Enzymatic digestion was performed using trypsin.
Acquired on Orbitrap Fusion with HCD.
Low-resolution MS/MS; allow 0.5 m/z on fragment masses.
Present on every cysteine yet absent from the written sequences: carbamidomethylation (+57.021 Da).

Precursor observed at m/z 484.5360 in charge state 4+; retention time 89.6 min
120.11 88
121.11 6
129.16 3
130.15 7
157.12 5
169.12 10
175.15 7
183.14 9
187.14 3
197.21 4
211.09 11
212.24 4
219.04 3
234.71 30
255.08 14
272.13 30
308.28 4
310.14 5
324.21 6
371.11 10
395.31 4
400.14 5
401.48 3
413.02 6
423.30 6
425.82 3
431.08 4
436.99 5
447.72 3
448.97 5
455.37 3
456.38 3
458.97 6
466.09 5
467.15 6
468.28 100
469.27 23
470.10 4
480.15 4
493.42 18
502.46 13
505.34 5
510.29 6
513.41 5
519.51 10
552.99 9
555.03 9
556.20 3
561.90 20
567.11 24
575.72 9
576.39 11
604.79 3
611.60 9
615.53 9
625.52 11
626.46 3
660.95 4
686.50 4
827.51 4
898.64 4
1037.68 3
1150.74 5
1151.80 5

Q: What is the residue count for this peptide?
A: Number of residues: 18.

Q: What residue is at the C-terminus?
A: The residue is arginine (R).

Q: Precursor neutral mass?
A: 1934.115 Da, from (m/z − 1.00728) × 4.

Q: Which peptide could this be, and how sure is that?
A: LPLVGLVHSSFVAFPVPR, 0.99

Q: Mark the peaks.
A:
Imm-F 120.11
y1-H2O 157.12
y1 175.15
a2 183.14
b2 211.09
y4++ 234.71
y2-NH3 255.08
y2 272.13
y5++ 308.28
b3 324.21
y3 371.11
a4 395.31
b4 423.30
b9++ 458.97
y4 468.28
y4 M+1 469.27
b10-H2O++ 493.42
b10++ 502.46
y9++ 510.29
b11++ or y16+++ 575.72
y5 615.53
b12++ 625.52
b13++ 660.95
y6 686.50
b11 1150.74